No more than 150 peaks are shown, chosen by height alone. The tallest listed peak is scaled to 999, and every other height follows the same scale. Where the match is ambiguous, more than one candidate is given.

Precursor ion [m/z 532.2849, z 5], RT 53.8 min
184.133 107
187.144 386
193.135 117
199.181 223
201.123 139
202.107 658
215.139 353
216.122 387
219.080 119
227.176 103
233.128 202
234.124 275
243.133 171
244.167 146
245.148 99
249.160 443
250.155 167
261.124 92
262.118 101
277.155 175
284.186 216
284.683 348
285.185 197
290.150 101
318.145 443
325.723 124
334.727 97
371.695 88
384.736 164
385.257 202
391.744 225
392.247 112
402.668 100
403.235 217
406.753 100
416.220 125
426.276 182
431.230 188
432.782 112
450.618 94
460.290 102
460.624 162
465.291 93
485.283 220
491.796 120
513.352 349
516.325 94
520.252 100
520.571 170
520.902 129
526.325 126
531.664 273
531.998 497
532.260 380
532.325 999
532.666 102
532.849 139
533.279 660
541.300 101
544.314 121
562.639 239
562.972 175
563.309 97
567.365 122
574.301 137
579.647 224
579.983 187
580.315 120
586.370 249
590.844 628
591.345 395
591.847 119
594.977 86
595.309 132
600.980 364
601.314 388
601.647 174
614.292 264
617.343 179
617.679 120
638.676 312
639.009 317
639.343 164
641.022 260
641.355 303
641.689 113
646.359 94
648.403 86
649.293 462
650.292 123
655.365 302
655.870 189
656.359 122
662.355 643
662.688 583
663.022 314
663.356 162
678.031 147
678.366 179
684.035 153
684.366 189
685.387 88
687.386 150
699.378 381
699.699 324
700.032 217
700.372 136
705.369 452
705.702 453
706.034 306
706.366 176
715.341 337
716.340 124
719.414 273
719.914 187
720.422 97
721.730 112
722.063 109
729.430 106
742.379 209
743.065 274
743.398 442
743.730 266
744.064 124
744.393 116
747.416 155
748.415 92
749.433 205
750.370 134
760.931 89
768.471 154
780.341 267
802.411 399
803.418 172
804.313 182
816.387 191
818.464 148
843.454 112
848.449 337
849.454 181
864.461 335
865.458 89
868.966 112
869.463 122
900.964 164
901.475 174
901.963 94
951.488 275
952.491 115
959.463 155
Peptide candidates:
1. GPYLLEALDTM(ox)KEPTRPTDKPLR: very strong
PTMs: oxidation on M11 | Calculated monoisotopic mass: 2656.3894 Da | Error: -0.5 ppm | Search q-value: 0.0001 | Species: Ectocarpus siliculosus | Precursor neutral mass: 2656.388 Da
Fragment matches:
a(3): 290.150
b(3): 318.145
y(3): 385.257
a(4): 403.235
b(4): 431.230
y(8)^2+: 491.796
y(4): 513.352
b(5): 544.314
y(14)^3+: 562.639
y(14)^3+ iso1: 562.972
y(14)^3+ iso2: 563.309
y(10)^2+: 590.844
y(10)^2+ iso1: 591.345
y(10)^2+ iso2: 591.847
y(15)^3+: 600.980
y(15)^3+ iso1: 601.314
y(15)^3+ iso2: 601.647
y(16)^3+: 638.676
y(16)^3+ iso1: 639.009
y(16)^3+ iso2: 639.343
y(11)-H2O^2+: 646.359
y(11)^2+: 655.365
y(11)^2+ iso1: 655.870
y(17)^3+: 662.355
y(17)^3+ iso1: 662.688
y(17)^3+ iso2: 663.022
y(17)^3+ iso3: 663.356
y(18)^3+: 705.369
y(18)^3+ iso1: 705.702
y(18)^3+ iso2: 706.034
y(18)^3+ iso3: 706.366
y(12)^2+: 719.414
y(12)^2+ iso1: 719.914
y(12)^2+ iso2: 720.422
y(6): 729.430
y(19)^3+: 743.065
y(19)^3+ iso1: 743.398
y(19)^3+ iso2: 743.730
y(19)^3+ iso3: 744.064
y(14)^2+: 843.454
y(15)-CH4SO^2+: 868.966
y(15)-CH4SO^2+ iso1: 869.463
y(15)^2+: 900.964
Looks chimeric with: LSDYGLQLR, charge 2, m/z 532.79; its peaks: b(2) 201.123, y(5) 586.370, y(6) 749.433, y(7) 864.461, y(8) 951.488

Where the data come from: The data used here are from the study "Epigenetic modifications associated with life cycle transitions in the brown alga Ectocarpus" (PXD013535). Taxon: Ectocarpus siliculosus. Recorded for this sample: strain: Ec32; material: histones from isolated nuclei; extract: acid-extracted histones, SDS-PAGE gel band, protease digest. enzyme=trypsin. Instrument = Q Exactive HF-X; fragmentation = HCD.